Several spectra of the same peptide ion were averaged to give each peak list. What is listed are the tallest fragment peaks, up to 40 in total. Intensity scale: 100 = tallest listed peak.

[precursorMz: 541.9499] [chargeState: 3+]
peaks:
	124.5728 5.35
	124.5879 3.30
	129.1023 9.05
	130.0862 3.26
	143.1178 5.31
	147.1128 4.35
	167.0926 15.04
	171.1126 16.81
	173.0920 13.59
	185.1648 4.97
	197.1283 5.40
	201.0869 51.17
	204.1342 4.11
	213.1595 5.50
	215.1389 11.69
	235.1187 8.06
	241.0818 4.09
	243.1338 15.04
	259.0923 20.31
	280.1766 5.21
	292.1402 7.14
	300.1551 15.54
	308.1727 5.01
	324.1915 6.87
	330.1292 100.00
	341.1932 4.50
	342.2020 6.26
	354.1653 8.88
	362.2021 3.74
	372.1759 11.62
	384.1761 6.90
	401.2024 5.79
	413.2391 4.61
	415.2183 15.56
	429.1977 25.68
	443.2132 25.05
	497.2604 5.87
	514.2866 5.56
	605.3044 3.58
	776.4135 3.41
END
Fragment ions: y1+ +K 147.1128, y2+ +G 204.1342, y3+ +H 341.1932, b2+ +PH 235.1187, y1-H2O+ 129.1023, y1-NH3+ 130.0862, b8-NH3++ 401.2024
Proposed peptide: PHVNVGTIGH[Carbamidomethyl]VDHGK
Assignment confidence: 35%
Next best: [Carbamidomethyl]-PHVNVGTIGHVDHGK (25%); PH[Carbamidomethyl]VNVGTIGHVDHGK (25%); anything else (15%)
The site of the modification is ambiguous.

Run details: Species of origin: Escherichia coli. The fragmentation method was HCD.